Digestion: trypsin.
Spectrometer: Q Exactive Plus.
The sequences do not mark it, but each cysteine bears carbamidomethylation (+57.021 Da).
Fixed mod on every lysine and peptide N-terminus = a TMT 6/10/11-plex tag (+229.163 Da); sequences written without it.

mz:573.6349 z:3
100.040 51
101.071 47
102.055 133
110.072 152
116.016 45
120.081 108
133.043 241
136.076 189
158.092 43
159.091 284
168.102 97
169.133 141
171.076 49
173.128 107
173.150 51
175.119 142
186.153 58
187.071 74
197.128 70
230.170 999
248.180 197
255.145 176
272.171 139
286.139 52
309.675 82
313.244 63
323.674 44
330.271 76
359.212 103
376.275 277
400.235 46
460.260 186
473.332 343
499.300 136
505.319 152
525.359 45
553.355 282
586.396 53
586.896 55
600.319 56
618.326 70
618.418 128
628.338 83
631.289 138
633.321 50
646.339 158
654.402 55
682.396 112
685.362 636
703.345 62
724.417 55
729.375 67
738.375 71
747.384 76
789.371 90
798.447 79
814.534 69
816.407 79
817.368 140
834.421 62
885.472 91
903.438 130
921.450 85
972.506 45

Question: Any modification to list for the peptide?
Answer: The answer is no.

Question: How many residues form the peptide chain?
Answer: It contains 13 residues.

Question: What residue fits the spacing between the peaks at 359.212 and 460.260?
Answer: With a residue mass of 101.048, threonine (T) matches the gap of 101.048.

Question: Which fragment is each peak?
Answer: 175.119 [y1 +R] | 272.171 [y2 +P] | 400.235 [y3 +Q] | 499.300 [y4 +V] | 628.338 [y5 +E] | 685.362 [y6 +G] | 798.447 [y7 +I] | 885.472 [y8 +S] | 972.506 [y9 +S] | 359.212 [b1 +E] | 460.260 [b2 +T] | 646.339 [b3 +W] | 747.384 [b4 +T] | 834.421 [b5 +S] | 921.450 [b6 +S] | 158.092 [y1-NH3] | 255.145 [y2-NH3] | 729.375 [b4-H2O] | 816.407 [b5-H2O] | 903.438 [b6-H2O] | 286.139 [internal-GEV] | 101.071 [imm. Q] | 102.055 [imm. E] | 159.091 [imm. W] | 230.170 [whole tag]

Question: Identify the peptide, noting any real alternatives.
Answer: ETWTSSIGEVQPR
ID confidence: near certain, 99%

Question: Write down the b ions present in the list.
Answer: b1, b2, b3, b4, b5 and b6.

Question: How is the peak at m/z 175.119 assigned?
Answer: At m/z 175.119 the ion is y1, which denotes the last residue (R), charge 1+.